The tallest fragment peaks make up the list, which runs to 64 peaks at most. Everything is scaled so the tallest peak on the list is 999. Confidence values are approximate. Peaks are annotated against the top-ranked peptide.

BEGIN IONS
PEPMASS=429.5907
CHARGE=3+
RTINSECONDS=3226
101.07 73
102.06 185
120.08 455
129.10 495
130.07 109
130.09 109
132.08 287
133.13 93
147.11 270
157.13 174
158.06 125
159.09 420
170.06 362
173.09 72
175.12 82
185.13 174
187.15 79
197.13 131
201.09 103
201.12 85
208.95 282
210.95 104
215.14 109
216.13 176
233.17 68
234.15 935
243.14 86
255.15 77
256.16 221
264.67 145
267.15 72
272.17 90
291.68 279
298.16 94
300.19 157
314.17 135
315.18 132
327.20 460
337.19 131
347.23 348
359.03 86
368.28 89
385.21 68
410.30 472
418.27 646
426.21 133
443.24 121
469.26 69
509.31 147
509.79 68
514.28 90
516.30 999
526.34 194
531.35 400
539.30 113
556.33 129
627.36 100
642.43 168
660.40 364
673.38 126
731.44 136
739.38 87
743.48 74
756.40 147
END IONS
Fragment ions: 234.15 y2 | 418.27 y4 | 129.10 y1-H2O | 159.09 imm W | 531.35 y5 | 660.40 y6 | 347.23 y3 | 147.11 y1 | 102.06 imm E | 216.13 y2-H2O | 756.40 b6 | 731.44 y7 | 314.17 int(LAE) | 426.21 b3-NH3 | 315.18 b2 | 556.33 b4 | 443.24 b3 | 539.30 b4-NH3 | 130.09 y1-NH3 | 627.36 b5 | 298.16 b2-NH3 | 739.38 b6-NH3 | 201.12 y4-NH3++ | 101.07 imm Q | 385.21 int(AELA)
Interpretation: WKQLAELAISK - secure, 99%
Modified residues: none
Molecular formula: C60H99N15O16
Monoisotopic mass: 1285.7394 Da
Precursor error: +8.4 ppm
Matched intensity: 45%
Bond coverage: 9 of 10
From protein: Coatomer subunit beta' (COPB2, P35606)
Organism: Homo sapiens
Precursor neutral mass: 1285.750 Da
Order taken from the database: W1-K2

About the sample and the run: Biological source: Homo sapiens. Sample details: extract: whole proteome; method: triplex SILAC (light/medium/heavy), basic reversed-phase fractionation, Q Exactive; silac mix: light DMSO, medium lenalidomide 1 uM, heavy lenalidomide 10 uM; fraction: 20. Enzyme used for proteolysis: trypsin. Fragment ions were generated by HCD.